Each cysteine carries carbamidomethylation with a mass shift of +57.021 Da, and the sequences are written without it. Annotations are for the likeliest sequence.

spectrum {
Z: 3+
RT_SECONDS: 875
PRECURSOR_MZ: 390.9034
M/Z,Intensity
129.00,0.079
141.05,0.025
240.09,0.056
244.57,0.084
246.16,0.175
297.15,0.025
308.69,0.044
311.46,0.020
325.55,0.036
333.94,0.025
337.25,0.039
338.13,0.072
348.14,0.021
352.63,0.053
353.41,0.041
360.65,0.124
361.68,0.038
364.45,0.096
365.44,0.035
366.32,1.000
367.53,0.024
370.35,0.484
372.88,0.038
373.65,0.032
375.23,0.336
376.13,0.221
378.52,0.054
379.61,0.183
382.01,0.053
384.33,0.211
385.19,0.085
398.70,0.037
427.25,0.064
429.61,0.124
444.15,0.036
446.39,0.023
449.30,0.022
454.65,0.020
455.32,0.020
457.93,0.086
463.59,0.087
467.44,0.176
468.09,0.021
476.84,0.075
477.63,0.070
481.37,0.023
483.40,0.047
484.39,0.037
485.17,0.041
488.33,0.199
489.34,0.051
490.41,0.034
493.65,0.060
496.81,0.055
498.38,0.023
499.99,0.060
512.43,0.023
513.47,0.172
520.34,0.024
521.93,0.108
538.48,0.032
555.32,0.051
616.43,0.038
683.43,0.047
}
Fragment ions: nothing assigned
Suggested sequence: unassigned

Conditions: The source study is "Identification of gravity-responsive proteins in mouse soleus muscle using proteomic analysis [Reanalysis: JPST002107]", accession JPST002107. Taxonomy: Mus musculus. Cleavage enzyme: trypsin. The instrument in this experiment was LTQ Orbitrap Elite; ions were fragmented by CID. Fragment m/z values are accurate only to about 0.5.